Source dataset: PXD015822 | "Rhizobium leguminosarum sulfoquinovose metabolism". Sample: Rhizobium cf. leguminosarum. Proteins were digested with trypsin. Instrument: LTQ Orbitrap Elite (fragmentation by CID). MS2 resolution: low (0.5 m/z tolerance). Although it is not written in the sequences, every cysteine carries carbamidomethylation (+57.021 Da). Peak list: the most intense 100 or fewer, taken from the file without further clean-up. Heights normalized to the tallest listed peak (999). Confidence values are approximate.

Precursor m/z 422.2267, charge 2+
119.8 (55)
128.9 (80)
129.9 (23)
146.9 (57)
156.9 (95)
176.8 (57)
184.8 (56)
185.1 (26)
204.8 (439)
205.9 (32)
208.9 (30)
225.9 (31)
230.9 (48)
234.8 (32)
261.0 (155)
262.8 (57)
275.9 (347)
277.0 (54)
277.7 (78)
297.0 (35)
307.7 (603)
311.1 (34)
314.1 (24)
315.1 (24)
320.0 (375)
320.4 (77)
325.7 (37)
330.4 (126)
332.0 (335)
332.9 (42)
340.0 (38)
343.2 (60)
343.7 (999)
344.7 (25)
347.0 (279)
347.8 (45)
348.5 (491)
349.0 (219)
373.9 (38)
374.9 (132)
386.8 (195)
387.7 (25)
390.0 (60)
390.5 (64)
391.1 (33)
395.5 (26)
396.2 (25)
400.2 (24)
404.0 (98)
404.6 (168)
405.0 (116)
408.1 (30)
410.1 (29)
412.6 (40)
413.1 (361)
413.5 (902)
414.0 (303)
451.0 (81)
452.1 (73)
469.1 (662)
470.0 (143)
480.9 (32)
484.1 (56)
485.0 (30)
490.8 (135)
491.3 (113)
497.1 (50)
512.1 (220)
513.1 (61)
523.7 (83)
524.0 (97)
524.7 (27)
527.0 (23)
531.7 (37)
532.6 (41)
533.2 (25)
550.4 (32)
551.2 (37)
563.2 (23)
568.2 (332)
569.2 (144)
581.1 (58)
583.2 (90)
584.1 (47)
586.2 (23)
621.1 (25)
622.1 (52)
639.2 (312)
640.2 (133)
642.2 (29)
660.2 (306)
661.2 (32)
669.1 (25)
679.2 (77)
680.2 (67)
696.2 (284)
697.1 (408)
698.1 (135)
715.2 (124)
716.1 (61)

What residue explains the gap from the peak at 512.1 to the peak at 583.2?
A residue mass of 71.0, that of alanine (A), matches the observed gap of 71.1.

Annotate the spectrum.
{"146.9": "y1+ +K", "261.0": "y2+ +N", "332.0": "y3+ +A", "469.1": "y4+ +H", "568.2": "y5+ +V", "639.2": "y6+ +A", "320.0": "y6++", "696.2": "y7+ +G", "348.5": "y7++", "275.9": "b3+ +FGA", "374.9": "b4+ +V", "512.1": "b5+ +H", "583.2": "b6+ +A", "697.1": "b7+ +N", "128.9": "y1-H2O+", "451.0": "y4-H2O+", "347.0": "a4+", "413.1": "prec-H2O++", "470.0": "y4+ iso1", "513.1": "b5+ iso1", "569.2": "y5+ iso1", "640.2": "y6+ iso1", "698.1": "b7+ iso1"}

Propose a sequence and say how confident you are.
FGAVHANK [confident]

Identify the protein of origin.
Heme ABC transporter ATP-binding protein (BMW22_20990, A0A1L3ZDV2, Rhizobium leguminosarum), residues 20 to 27; the same sequence is also encoded elsewhere (other genes: 17).

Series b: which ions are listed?
b3, b4, b5, b6 and b7.